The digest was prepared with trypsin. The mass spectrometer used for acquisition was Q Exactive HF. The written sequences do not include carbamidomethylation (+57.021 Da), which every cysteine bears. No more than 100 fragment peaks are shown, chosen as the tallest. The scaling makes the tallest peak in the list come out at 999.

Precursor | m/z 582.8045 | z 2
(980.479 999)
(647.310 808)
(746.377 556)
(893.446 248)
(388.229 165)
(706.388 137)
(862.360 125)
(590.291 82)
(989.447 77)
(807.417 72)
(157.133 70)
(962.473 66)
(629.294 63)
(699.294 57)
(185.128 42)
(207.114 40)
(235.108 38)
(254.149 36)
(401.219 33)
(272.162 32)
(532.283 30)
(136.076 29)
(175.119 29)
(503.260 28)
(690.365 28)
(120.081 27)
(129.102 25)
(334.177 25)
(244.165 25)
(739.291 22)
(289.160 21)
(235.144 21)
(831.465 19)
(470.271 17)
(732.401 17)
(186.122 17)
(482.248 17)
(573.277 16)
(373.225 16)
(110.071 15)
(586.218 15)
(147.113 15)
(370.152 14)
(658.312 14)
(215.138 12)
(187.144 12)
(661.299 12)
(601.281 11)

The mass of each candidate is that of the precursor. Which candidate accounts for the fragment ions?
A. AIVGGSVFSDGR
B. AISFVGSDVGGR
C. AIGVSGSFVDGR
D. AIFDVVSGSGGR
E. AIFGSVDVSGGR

Answer B: AISFVGSDVGGR. Series b and y, matched ions: 3 for A, 11 for B, 3 for C, 5 for D and 5 for E.

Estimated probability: 99%
Labelled peaks:
120.081 → immonium F
157.133 → a2+
175.119 → y1+
185.128 → b2+
207.114 → SF-CO internal
235.108 → SF internal
244.165 → a3+
254.149 → b3-H2O+
272.162 → b3+
289.160 → y3+
334.177 → SFV internal
388.229 → y4+
401.219 → b4-H2O+
503.260 → y5+
590.291 → y6+
629.294 → y7-H2O+
647.310 → y7+
746.377 → y8+
893.446 → y9+
962.473 → y10-H2O+
980.479 → y10+